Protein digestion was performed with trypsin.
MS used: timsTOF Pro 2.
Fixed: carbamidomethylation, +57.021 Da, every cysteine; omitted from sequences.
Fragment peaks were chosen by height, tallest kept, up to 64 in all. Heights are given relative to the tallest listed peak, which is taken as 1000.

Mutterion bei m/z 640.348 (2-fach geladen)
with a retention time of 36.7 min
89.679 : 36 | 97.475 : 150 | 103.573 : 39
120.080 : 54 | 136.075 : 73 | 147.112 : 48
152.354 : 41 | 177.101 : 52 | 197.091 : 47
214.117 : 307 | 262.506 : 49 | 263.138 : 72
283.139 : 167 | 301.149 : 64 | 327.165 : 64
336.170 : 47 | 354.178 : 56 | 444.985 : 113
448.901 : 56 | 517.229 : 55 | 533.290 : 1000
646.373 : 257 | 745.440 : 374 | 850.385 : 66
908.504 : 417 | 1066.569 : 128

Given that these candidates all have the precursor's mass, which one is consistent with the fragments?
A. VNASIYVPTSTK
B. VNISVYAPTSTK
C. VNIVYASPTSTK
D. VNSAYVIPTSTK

The answer is D, VNSAYVIPTSTK. The b and y ions that match come to 5 for A, 4 for B, 4 for C and 8 for D.

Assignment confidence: 0.99
Peak identities: imm. Y 136.075, y1 147.112, b2-NH3 197.091, b2 214.117, int(YV) 263.138, b3-H2O 283.139, b3 301.149, b4-H2O 354.178, y5 533.290, y6 646.373, y7 745.440, y8 908.504, y10 1066.569